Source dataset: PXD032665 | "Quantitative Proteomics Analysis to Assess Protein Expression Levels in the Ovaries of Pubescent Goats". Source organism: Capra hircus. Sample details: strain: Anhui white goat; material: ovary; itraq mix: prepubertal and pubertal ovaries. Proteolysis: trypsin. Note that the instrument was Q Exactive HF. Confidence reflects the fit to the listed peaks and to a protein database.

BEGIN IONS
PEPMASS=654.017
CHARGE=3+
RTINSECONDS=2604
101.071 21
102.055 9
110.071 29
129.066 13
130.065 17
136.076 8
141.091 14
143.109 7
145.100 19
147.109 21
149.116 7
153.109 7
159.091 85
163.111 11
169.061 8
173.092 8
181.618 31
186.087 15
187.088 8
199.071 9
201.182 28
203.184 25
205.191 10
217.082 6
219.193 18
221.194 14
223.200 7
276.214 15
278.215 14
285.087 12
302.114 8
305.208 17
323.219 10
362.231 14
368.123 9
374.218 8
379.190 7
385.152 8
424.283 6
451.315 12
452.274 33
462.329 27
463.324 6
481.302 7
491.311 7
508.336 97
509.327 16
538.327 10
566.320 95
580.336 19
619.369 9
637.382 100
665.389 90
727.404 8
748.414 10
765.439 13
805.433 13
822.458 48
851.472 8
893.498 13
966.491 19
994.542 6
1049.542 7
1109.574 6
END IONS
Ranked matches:
* (itraq8)-FNVWDTAGQE(cam)K(itraq8) - 90%
Molecular formula: C74[13C]14H134N22[15N]2O26; Explained intensity: 55%; Bonds covered: 10 of 10; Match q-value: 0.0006; Measured neutral mass: 1959.029 Da; Residues whose order the peaks leave open: none
What each peak is:
ion	m/z
imm(Q)	101.071
internal AG	129.066
imm(W)	159.091
internal TA	173.092
internal GQ	186.087
internal DT-18	199.071
internal DT	217.082
internal WD	302.114
tag ion	305.208
y3-18(2+)	374.218
a1	424.283
y1	451.315
b1	452.274
a2	538.327
b2	566.320
y2-18	619.369
y2	637.382
b3	665.389
y3-17	748.414
y3	765.439
y4-17	805.433
y4	822.458
b4	851.472
y5	893.498
b5	966.491
y6	994.542
b6-18	1049.542
y7	1109.574